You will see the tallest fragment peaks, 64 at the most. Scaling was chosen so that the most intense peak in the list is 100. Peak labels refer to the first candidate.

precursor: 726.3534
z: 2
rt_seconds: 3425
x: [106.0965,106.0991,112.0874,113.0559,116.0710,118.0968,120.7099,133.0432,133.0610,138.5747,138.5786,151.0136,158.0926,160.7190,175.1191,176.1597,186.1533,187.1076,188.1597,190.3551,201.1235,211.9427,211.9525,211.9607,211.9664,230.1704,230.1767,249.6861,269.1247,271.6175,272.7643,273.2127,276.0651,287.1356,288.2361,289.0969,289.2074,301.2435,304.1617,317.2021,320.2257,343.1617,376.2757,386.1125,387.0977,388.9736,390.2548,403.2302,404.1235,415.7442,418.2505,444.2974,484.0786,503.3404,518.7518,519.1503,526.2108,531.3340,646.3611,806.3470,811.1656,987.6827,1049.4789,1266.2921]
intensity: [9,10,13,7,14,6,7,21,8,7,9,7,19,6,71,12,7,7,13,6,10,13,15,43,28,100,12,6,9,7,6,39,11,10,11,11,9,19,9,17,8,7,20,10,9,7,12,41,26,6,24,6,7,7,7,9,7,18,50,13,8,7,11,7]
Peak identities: {"175.12": "y1 +R", "304.16": "y2 +E", "403.23": "y3 +V", "806.35": "y6 +C[Carbamidomethyl]QD", "317.20": "b1 +[TMT6plex]-S", "418.25": "b2 +T", "531.33": "b3 +L", "646.36": "b4 +D", "1049.48": "b7 +C[Carbamidomethyl]QD", "158.09": "y1-NH3", "287.14": "y2-NH3", "289.21": "a1", "390.25": "a2", "503.34": "a3", "343.16": "int(QDV)", "404.12": "int(DC[Carbamidomethyl]Q)", "519.15": "int(DC[Carbamidomethyl]QD)", "112.09": "Imm-R-NH3", "133.04": "Imm-C(cam)", "230.17": "cleaved tag"}
Top hit: [TMT6plex]-STLDC[Carbamidomethyl]QDVER
Probability correct: 99%
Molecular formula: C55[13C]4H99N16[15N]O23S; Error: -0.2 ppm; Explained intensity: 50%; Cleavages seen: 7 of 9; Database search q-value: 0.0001; Order not shown by the fragments: C5-D7

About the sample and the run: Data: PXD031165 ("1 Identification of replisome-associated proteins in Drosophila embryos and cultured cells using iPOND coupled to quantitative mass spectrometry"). Material from Drosophila melanogaster was analysed. Recorded for this sample: material: whole embryos; time: 3-5 h after egg laying (post-MZT); extract: iPOND streptavidin pull-down of EdU-labelled nascent chromatin; multiplexed conditions: EdU pulse and thymidine chase replicates. The proteins underwent trypsin digestion. Fragmentation = HCD.